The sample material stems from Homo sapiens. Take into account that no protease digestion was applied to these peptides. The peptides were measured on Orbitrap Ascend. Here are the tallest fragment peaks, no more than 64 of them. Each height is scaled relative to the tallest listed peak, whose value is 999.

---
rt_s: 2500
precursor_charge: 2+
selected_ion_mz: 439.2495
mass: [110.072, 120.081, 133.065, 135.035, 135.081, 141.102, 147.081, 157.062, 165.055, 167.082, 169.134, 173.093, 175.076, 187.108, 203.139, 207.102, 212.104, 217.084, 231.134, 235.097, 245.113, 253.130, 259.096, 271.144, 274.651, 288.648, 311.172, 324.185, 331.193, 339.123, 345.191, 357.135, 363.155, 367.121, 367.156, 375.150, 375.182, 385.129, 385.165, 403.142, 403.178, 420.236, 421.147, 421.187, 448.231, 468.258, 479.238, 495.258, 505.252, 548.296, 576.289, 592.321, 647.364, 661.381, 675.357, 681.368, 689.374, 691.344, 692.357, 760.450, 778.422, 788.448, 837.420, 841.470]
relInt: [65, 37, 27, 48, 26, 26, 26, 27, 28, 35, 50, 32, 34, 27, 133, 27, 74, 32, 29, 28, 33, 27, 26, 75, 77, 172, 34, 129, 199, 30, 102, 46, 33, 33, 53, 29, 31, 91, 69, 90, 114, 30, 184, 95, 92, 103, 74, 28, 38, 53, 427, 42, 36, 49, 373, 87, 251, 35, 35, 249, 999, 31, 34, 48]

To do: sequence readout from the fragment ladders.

The neutral mass calculated from the precursor m/z 439.2495 and charge 2+ is 876.484 Da.

y series | from C-terminus | start H2O + H+ (19.018):
y2 203.139: +184.121 = a gap that fits A + L/I (order open)
y? 468.258: +265.119 = a gap that fits H + Q (order open)
y? 681.368: +213.110 = a gap that fits G + R, or N + V (order open)
y? 778.422: +97.054 = P
Final y -> MH+: 99.07 = V

b series, N-terminal end first, starting from the mass of a proton (1.007):
b? 311.172: +310.165 = unidentified residues
b? 675.357: +364.185 = unidentified residues
b? 788.448: +113.091 = L/I
Spacing between the final b ion and MH+ minus water: 71.03 = A

Across the two ladders, b 311.172 to the complement of y 681.368: 114.04 = N
Across the two ladders, b 311.172 to the complement of y 468.258: 99.07 = V

Sequence with mass gaps: VPNV<gap 265.119>LA. L stands for leucine or isoleucine, which have the same mass.

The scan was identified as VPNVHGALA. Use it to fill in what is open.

HGA weighs 265.117, for the gap of 265.119.
The whole peptide comes to 876.482 Da, against 876.484 measured.

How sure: secure
Assigned peaks:
immonium H	110.072
a2	169.134
y2	203.139
b3	311.172
internal PNVH	448.231
y5	468.258
internal PNVHG	505.252
internal PNVHGA	576.289
a7	647.364
b7	675.357
y7	681.368
a8	760.450
y8	778.422
b8	788.448